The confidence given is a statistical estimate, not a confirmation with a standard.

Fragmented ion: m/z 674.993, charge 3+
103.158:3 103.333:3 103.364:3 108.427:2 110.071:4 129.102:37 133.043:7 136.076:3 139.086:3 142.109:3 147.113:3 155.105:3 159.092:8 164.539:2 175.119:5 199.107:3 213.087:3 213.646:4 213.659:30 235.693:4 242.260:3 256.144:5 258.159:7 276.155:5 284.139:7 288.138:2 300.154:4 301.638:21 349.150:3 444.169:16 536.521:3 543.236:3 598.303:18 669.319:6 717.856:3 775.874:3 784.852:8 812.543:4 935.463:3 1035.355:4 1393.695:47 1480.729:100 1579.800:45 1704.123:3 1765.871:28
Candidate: C[Carbamidomethyl]PWVSPTPAENC[Carbamidomethyl]PVRPR
Est. probability: 90%
Modifications: carbamidomethylation on C1 and carbamidomethylation on C12
Calculated mass: 2021.9564 Da
Explained intensity: 62%
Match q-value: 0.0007
Stretches of unproven order: C1-P2, P6-T7, P8-P16
Annotation: [(133.043, "a(1)"), (159.092, "W immonium"), (175.119, "y(1)"), (199.107, "int(PT)"), (256.144, "int(PW-CO)"), (284.139, "int(PW)"), (444.169, "b(3)"), (543.236, "b(4)"), (598.303, "y(10)²⁺"), (669.319, "p-NH3³⁺"), (1393.695, "y(12)"), (1480.729, "y(13)"), (1579.800, "y(14)"), (1765.871, "y(15)")]

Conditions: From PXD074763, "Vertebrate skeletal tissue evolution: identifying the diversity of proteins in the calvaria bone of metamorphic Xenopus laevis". The material is from Xenopus laevis. Conditions of this sample: material: calvaria bone (frontoparietal); time: stage NF60 (metamorphic tadpole). For digestion, trypsin was used. Tandem mass spectra were obtained on Q Exactive HF-X. Multiply charged fragments may be listed at their singly charged m/z, since the data were charge-deconvoluted.